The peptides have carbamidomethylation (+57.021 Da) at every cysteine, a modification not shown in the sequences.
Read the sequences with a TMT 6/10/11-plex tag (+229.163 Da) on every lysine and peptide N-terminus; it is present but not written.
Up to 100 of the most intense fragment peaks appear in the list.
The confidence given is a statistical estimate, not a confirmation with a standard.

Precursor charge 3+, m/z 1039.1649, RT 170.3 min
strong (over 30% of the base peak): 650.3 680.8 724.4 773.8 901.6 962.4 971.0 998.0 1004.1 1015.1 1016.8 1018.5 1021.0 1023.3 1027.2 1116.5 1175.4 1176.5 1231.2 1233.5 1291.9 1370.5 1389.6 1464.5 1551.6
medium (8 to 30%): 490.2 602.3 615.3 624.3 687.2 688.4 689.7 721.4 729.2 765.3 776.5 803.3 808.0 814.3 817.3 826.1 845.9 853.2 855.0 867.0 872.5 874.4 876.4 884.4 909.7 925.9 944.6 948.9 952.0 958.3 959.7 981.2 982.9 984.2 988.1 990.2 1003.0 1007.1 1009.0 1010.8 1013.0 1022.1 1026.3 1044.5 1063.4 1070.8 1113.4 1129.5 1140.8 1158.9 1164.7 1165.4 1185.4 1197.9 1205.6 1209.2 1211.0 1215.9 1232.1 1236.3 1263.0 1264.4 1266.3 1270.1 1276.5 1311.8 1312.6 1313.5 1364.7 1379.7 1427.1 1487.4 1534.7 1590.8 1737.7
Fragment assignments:
490.2,y2
650.3,y3
721.4,y4
884.4,y5
1044.5,y6
1175.4,y7
1276.5,y8
1464.5,y10
1551.6,y11
776.5,y11++
1737.7,y13
925.9,y14++
1027.2,y16++
1311.8,y21++
803.3,b5
1063.4,b7
1164.7,b8
855.0,b14++
971.0,b16++
1116.5,b18++
1197.9,b19++
1233.5,b20++
1313.5,b21++
1370.5,b22++
724.4,b11-H2O++
1176.5,y7 isotope
First choice: YTN[+0.9840]GHLFTTISVSGMTMCYACNK
ID confidence: highly likely
PTMs: deamidation on N3 | Elemental formula: C129[13C]8H213N31[15N]2O41S4 | Theoretical neutral mass: 3114.4689 Da | Explained intensity: 31% | Cleavages seen: 17 of 22 | Organism: Homo sapiens | Neutral mass: 3114.473 Da

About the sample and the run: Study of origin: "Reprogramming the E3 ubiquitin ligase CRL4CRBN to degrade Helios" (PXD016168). Origin (species): Homo sapiens. Sample details: run type: fraction series; strain: Jurkat; material: cells; health: T-cell acute lymphoblastic leukemia cell line; time: 4 hours; tmt channels: vehicle (DMSO) x3, ALV1 1 µM, ALV2 1 µM; fraction: 1. The protease here was trypsin. Mass spectrometer Orbitrap Fusion Lumos, fragmentation CID. Fragment m/z values are accurate only to about 0.5.